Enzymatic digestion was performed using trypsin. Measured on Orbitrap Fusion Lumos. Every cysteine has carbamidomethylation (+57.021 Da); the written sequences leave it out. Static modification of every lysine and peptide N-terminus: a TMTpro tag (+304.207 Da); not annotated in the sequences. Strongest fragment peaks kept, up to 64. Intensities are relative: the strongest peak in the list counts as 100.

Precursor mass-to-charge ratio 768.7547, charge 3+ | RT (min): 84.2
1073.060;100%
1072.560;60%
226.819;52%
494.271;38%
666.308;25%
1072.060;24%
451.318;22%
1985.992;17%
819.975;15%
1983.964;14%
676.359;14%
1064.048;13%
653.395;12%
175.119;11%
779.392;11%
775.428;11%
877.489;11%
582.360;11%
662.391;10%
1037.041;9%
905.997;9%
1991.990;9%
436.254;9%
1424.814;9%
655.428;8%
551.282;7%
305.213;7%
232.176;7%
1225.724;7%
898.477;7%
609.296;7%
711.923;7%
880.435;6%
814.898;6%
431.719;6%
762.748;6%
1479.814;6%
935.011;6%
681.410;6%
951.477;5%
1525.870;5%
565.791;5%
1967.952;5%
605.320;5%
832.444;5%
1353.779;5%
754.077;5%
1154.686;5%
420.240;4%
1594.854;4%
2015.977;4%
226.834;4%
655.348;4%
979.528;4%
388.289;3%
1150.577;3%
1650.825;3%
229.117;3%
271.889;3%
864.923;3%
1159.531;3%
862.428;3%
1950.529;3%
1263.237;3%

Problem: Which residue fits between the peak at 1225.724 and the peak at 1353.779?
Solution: Taking the difference yields 128.055, in agreement with glutamine (Q), residue mass 128.059.

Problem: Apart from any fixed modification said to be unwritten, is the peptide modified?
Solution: Negative.

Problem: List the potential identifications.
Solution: MDDLTAQALKDFTAR [0.99]

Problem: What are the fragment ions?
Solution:
| m/z | ion |
|---|---|
| 175.119 | y1 |
| 305.213 | whole tag |
| 436.254 | b1 |
| 494.271 | y4 |
| 551.282 | b2 |
| 609.296 | y5 |
| 666.308 | b3 |
| 762.748 | prec-H2O+++ |
| 779.392 | b4 |
| 819.975 | y12++ |
| 862.428 | b5-H2O |
| 877.489 | y13++ |
| 880.435 | b5 |
| 905.997 | b11++ |
| 935.011 | y14++ |
| 951.477 | b6 |
| 979.528 | b12++ |
| 1150.577 | b8 |
| 1154.686 | y7 |
| 1225.724 | y8 |
| 1353.779 | y9 |
| 1424.814 | y10 |
| 1525.870 | y11 |

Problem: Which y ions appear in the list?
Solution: y1, y4, y5, y7, y8, y9, y10, y11, y12, y13 and y14.

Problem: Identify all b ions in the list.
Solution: b1, b2, b3, b4, b5, b6, b8, b11 and b12.

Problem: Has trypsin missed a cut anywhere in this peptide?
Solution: Cleavage was missed after K10, for a total of 1.